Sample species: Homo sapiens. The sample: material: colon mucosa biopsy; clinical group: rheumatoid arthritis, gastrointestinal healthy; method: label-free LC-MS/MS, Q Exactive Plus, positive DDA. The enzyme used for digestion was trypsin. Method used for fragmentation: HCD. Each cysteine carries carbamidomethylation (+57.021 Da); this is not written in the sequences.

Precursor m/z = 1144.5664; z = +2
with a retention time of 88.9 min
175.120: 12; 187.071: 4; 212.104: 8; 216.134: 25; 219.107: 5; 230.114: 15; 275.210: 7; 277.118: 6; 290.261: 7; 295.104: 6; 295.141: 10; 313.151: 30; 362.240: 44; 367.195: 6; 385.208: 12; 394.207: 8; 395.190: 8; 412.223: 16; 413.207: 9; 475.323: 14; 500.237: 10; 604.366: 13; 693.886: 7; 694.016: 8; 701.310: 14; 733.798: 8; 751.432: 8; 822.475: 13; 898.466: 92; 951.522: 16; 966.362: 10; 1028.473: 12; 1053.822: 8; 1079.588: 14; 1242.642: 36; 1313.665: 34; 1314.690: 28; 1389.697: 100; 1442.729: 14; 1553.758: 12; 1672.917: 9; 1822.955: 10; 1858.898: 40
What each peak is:
362.240: y3
1858.898: y16
1242.642: y10
1313.665: y11
313.151: b3-H2O
216.134: int. SK
412.223: b4-H2O
951.522: y8
230.114: b2
475.323: y4
1442.729: y12
1079.588: y9
701.310: b7-NH3
604.366: y5
822.475: y7
1028.473: b10-H2O
1553.758: y13-NH3
500.237: b5-NH3
413.207: b4-NH3
751.432: y6
212.104: b2-H2O
275.210: y2
277.118: int. FE
Sequence: QTTVSNSQQ[+0.9840]AYQEAFEISKK [moderate] / QTTVSNSQQAYQEAFEISKK as its M+1 isotope [very weak]
From protein: 14-3-3 protein beta/alpha (YWHAB, P31946); Taxon: Homo sapiens; Neutral mass: 2287.118 Da